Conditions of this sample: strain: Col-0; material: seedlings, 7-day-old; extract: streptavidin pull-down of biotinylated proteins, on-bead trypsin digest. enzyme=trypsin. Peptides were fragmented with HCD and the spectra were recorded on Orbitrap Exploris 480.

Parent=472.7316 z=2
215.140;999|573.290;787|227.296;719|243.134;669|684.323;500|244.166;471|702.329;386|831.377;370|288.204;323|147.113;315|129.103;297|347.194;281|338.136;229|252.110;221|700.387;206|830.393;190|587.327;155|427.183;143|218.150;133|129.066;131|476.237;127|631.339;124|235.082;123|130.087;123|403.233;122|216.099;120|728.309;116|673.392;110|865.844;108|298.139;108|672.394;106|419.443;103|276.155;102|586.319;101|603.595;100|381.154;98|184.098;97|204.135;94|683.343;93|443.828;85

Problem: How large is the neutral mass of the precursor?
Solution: A neutral mass of 943.449 Da follows from (m/z − 1.00728) × 2.

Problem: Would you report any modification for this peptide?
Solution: Modifications to report: none.

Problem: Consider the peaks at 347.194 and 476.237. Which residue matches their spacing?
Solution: The step is 129.043; glutamate (E) has residue mass 129.043 and matches it.

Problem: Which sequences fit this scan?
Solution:
#1 LEEPEAEK, high, 99%

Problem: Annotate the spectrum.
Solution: 147.113 [y1 +K]; 276.155 [y2 +E]; 347.194 [y3 +A]; 476.237 [y4 +E]; 573.290 [y5 +P]; 702.329 [y6 +E]; 831.377 [y7 +E]; 243.134 [b2 +LE]; 129.103 [y1-H2O]; 130.087 [y1-NH3]; 684.323 [y6-H2O]; 215.140 [a2]; 298.139 [internal PEA]; 427.183 [internal EPEA]

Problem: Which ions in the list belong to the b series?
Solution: b2.

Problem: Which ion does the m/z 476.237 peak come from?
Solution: m/z 476.237, ion y4, the last 4 residues (EAEK), charge 1+.

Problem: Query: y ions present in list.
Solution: y1, y2, y3, y4, y5, y6 and y7.

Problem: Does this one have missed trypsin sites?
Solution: Missed sites: 0.